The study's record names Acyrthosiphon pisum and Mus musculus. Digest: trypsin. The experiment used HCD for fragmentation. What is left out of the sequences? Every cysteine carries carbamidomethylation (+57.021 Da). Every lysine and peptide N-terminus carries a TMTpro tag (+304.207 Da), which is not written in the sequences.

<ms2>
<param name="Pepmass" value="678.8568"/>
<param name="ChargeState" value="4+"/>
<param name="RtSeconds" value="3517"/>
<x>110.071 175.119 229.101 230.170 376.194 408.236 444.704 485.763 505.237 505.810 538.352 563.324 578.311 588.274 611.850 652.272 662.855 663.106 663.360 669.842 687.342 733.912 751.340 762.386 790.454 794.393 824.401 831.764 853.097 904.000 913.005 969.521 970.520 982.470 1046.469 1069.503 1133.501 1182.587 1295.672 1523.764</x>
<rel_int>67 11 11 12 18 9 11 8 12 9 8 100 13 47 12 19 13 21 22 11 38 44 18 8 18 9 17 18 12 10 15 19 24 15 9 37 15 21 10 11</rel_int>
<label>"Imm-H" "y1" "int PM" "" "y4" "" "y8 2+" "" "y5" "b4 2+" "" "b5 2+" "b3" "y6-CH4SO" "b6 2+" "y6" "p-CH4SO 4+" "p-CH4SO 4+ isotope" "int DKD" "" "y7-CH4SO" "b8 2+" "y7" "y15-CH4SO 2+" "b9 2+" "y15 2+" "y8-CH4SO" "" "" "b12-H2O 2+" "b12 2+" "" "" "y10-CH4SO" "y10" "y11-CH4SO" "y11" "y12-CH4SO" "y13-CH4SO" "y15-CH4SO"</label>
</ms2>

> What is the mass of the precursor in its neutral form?
Result 2711.398 Da; calc: (m/z − 1.00728) × 4.

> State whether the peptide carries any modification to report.
Yes. To report: oxidation on M15.

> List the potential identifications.
  SADKDPMLLSGTHVM[+15.9949]EGSGR, probability 99%